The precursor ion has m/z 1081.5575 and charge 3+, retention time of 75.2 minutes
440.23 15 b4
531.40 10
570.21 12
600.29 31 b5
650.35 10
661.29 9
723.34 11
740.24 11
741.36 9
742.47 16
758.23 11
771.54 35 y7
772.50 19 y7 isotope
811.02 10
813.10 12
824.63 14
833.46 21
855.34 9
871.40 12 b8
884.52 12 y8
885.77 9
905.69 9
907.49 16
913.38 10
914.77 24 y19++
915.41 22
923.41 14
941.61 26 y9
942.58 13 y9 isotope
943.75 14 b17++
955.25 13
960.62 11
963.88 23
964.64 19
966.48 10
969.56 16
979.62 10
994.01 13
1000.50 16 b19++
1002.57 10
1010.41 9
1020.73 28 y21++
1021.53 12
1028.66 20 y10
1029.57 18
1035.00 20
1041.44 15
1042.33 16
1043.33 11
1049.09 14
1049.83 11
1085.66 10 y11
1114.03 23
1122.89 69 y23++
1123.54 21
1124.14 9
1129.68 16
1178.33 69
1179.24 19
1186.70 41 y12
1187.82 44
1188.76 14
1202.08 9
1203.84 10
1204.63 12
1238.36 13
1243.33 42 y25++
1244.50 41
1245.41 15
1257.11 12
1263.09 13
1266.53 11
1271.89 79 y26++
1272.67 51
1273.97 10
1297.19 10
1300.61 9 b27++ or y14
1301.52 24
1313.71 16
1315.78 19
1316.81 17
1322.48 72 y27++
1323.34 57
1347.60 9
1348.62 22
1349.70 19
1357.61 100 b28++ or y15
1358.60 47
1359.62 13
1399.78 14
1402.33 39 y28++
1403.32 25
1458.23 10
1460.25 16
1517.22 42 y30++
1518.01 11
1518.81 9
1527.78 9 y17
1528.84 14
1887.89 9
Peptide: (+26)-LADNC(cam)TGLQGFLVYHAVGGGTGSGLGALLLER 0.85
Theoretical neutral mass: 3241.6554 Da
Intensity explained: 38%
Bond coverage: 18 of 31
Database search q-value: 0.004
Residues whose order the peaks leave open: L1-A2, D3-N4, G10-F11, L12-V13, Y14-H15, A16-V17, G26-R32

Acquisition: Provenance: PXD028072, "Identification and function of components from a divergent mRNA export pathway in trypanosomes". Source species: Trypanosoma cruzi Dm28c. Conditions of this sample: strain: Dm28c; genotype: wild type. For digestion, trypsin was used. Run on LTQ Orbitrap XL ETD. Fragment tolerance: 0.5 m/z.